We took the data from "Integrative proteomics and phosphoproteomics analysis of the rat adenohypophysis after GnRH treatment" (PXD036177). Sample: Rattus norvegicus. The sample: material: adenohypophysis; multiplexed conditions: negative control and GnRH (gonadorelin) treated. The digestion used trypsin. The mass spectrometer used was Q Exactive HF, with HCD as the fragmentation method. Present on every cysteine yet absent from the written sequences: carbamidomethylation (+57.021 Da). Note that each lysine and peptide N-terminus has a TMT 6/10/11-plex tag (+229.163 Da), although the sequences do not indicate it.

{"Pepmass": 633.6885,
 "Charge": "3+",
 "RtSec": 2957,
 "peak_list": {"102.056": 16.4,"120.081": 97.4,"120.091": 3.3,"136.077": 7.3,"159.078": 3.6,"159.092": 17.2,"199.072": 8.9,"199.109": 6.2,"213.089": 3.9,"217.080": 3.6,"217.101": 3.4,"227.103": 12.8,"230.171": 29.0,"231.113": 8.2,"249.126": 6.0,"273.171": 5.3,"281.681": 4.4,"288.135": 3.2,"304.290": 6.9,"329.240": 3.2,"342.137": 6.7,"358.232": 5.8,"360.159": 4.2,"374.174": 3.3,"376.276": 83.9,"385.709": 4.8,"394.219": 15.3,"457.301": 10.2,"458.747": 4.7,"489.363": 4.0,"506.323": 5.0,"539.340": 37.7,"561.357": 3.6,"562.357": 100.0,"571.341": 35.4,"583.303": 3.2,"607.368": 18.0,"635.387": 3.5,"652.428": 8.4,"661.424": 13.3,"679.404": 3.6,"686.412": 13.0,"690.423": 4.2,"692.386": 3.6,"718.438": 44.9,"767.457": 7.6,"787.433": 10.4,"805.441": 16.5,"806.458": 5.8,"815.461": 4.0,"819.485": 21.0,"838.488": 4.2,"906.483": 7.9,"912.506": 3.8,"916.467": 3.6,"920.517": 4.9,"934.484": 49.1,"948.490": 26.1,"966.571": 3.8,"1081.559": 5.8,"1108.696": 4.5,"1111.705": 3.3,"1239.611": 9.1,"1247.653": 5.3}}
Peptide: YITPDQ[Deamidated]LADLYK
Probability correct: 0.98
Modified residues: deamidation on Q6; Monoisotopic mass: 1898.0443 Da; Precursor error: -0.3 ppm; Explained intensity: 28%; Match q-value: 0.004
Assigned peaks:
136.077,Y immonium
230.171,intact tag
376.276,y1
506.323,b2
539.340,y2
607.368,b3
635.387,y3-NH3
652.428,y3
686.412,b4-H2O
767.457,y4
838.488,y5
948.490,b6
1247.653,b9